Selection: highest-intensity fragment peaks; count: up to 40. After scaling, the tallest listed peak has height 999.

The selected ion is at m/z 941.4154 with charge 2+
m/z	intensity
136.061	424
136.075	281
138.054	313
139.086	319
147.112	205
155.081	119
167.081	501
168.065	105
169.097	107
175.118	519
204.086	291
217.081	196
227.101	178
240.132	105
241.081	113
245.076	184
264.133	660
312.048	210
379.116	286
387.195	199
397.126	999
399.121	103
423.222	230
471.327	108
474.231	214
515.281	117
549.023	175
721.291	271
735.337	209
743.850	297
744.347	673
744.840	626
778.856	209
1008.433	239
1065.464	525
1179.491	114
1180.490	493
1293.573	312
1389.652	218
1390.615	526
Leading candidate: DLS(+79.97)PPLNGSTVSC(+57.02)SPDR
Probability: 90%
Modified residues: phosphorylation on S3 and carbamidomethylation on C13; Chemical formula: C73H121N22O32PS; Explained intensity: 23%; Bonds covered: 9 of 16; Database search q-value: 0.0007; Neutral mass: 1880.816 Da; Order not fixed by the main ion series: D1-S3, P5-L6, S9-V11, S12-C13, P15-D16
Annotation: 175.118 is y1 +R; 387.195 is y3 +PD; 474.231 is y4 +S; 721.291 is y6 +SC(+57.02); 1008.433 is y9 +STV; 1065.464 is y10 +G; 1179.491 is y11 +N; 1389.652 is y13 +PL; 743.850 is y14^2+ +P; 735.337 is y14-17^2+

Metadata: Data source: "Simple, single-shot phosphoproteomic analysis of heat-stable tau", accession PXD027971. Species listed for the study: Macaca mulatta and Rattus norvegicus. Enzyme: trypsin. MS used: Q Exactive.